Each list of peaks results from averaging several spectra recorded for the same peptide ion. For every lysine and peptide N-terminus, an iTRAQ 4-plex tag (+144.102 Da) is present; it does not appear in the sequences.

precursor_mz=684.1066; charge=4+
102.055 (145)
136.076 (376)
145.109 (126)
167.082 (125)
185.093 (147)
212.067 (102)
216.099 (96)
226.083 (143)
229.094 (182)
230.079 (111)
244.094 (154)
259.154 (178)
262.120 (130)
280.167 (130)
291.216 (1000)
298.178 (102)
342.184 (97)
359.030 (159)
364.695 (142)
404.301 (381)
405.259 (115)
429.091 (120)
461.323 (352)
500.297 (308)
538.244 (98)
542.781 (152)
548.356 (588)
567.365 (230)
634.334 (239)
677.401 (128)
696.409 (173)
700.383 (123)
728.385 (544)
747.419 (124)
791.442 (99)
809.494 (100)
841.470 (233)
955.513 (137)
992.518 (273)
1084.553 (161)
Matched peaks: 291.216 = y1; 404.301 = y2; 461.323 = y3; 548.356 = y4; 677.401 = y5; 791.442 = y6; 992.518 = y8; 259.154 = b1; 500.297 = b3; 728.385 = b5; 841.470 = b6; 955.513 = b7; 1084.553 = b8; 700.383 = a5; 167.082 = internal PS-H2O; 185.093 = internal PS; 216.099 = internal NE-CO; 226.083 = internal NE-H2O; 229.094 = internal NN; 244.094 = internal NE; 262.120 = internal FN; 280.167 = internal PSL-H2O; 298.178 = internal PSL; 342.184 = internal NNL; 102.055 = Imm-E; 145.109 = cleaved tag
Matches:
  NIQNNLNEPSLFNVSNNESGLK: 0.99
Modifications: only the fixed ones | Monoisotopic mass: 2732.3973 Da | Bond coverage: 13 of 21

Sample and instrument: The sample was sourced from Plasmodium falciparum. The method of fragmentation was HCD.